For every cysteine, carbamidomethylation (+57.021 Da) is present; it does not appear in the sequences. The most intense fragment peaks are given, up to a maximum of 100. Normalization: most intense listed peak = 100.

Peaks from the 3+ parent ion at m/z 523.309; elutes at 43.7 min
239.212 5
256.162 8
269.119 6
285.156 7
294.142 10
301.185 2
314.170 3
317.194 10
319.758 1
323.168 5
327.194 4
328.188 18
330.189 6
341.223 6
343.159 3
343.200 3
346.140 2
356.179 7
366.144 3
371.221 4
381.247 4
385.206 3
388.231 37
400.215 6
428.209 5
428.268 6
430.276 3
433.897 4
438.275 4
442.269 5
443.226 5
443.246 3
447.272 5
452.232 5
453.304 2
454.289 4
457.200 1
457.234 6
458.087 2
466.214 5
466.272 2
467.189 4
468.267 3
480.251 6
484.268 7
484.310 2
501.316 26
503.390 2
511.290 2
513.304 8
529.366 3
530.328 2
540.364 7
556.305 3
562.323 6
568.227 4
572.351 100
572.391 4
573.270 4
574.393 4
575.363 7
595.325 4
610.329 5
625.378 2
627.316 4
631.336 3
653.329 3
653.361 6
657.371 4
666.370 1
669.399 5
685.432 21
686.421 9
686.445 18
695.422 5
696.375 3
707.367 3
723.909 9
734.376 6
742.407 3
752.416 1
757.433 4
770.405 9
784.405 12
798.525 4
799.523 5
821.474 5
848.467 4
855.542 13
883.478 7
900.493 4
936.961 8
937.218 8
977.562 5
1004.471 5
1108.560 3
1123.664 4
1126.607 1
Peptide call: VLDVGAGTGLLAIAAAR (almost certain)
Mods: none | Molecular formula: C69H122N20O21 | Calculated monoisotopic mass: 1566.9093 Da | Explained intensity: 44% | Backbone bonds with an ion: 9 of 16 | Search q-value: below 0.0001 | Taxon: Caulobacter vibrioides | Order not fixed by the main ion series: V1-D3, V4-G5, A6-T8, A15-R17
Peak identities: 317.194 -> y3; 388.231 -> y4; 501.316 -> y5; 572.351 -> y6; 685.432 -> y7; 798.525 -> y8; 855.542 -> y9; 428.268 -> y9²⁺; 328.188 -> b3; 484.268 -> b5; 770.405 -> b9; 883.478 -> b10; 1123.664 -> y13-H2O; 562.323 -> y13-H2O²⁺; 466.272 -> b5-H2O; 742.407 -> a9; 285.156 -> internal VGAG; 343.159 -> internal DVGA; 385.206 -> internal LDVG

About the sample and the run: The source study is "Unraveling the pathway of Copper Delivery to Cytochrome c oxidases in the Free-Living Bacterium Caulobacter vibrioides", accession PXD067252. The sample was sourced from Caulobacter vibrioides NA1000. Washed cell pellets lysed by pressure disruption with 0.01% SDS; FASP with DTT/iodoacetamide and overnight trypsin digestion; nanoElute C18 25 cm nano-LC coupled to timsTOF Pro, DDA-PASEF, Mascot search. Digestion of the proteins employed trypsin. Instrument | timsTOF Pro.